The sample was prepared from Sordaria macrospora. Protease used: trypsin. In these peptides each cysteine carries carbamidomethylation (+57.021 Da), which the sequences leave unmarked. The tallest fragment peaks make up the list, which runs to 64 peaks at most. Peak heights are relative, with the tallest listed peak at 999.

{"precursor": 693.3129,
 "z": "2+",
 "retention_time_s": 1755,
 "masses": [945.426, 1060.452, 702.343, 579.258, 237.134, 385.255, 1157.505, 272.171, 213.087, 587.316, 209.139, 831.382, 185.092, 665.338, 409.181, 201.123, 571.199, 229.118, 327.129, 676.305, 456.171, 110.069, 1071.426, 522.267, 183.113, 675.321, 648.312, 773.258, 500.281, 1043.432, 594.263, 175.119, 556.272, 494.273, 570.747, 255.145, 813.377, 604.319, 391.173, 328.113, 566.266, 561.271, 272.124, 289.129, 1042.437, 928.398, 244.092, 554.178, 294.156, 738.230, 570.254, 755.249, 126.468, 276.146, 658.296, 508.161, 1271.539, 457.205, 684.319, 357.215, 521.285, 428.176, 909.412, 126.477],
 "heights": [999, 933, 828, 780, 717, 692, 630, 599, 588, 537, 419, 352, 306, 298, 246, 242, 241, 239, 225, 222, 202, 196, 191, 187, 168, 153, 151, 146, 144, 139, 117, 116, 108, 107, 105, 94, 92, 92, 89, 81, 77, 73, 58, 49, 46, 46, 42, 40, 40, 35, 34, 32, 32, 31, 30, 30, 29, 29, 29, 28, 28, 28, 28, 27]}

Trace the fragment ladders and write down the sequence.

The precursor, m/z 693.3129 with charge state 2+, has neutral mass 1384.611 Da.

y-ion ladder, read starting at the C-terminus, from H2O plus a proton (19.018):
y1 175.119: +156.101 = R
y2 272.171: +97.052 = P
y3 385.255: +113.084 = L/I
y4 500.281: +115.026 = D
y5 587.316: +87.035 = S
y6 702.343: +115.027 = D
y7 831.382: +129.039 = E
y8 945.426: +114.044 = N
y9 1060.452: +115.026 = D
y10 1157.505: +97.053 = P
How far from the last y ion to MH+? 228.11 = a gap (could be D + L/I, or E + V, in either order)

Together the steps give [228.11]PDNEDSDLPR, with each open stretch written as its mass. Leu and Ile weigh the same, so both are written L.

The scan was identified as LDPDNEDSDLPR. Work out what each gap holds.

228.11 = LD (calculated 228.111)
The whole peptide comes to 1384.611 Da, against 1384.611 measured.

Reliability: 99%
Peak labels: 945.426 y8, 1060.452 y9, 702.343 y6, 579.258 y10(2+), 385.255 y3, 1157.505 y10, 272.171 y2, 213.087 int. DP, 587.316 y5, 831.382 y7, 185.092 int. DP-CO, 201.123 a2, 571.199 int. PDNED, 229.118 b2, 327.129 int. PDN, 456.171 int. PDNE, 500.281 y4, 1043.432 y9-NH3, 175.119 y1, 570.747 y10-NH3(2+), 255.145 y2-NH3, 813.377 y7-H2O, 328.113 int. DPD, 1042.437 y9-H2O, 928.398 y8-NH3, 244.092 int. NE, 570.254 y10-H2O(2+)